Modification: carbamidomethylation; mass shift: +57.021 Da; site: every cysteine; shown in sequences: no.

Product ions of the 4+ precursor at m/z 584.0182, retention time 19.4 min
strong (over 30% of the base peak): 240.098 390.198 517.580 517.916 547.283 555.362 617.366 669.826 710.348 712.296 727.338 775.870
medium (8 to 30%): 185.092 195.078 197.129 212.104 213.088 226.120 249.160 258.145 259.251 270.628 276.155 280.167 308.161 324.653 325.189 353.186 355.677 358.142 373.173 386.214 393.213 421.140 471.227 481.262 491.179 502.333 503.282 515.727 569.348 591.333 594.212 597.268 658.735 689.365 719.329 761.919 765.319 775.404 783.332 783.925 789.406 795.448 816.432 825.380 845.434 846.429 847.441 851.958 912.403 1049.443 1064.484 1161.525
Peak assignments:
258.145 y2-H2O
270.628 b4^2+
276.155 y2
373.173 y3-NH3
390.198 y3
393.213 b3
421.140 int(TM(ox)GD)
491.179 int(PDYD)
503.282 y4
517.580 y12^3+
517.916 y12^3+ M+1
597.268 b5
669.826 y10^2+
689.365 y5
712.296 b6
727.338 y11^2+
765.319 b7-H2O
775.870 y12^2+
783.332 b7
Ranked matches: {"KYTM(ox)GDAPDYDRSQWLNEK": "confident"}
PTMs: oxidation on M4; Formula: C101H149N27O35S; Calculated mass: 2332.0430 Da; Matched intensity: 44%; Cleavages seen: 11 of 18; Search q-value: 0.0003; Order not shown by the fragments: K1-T3, Y10-Q14, E18-K19

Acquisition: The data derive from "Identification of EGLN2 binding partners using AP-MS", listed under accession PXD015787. The material is from Homo sapiens. The proteins had been digested by trypsin. These are HCD spectra acquired on Q Exactive.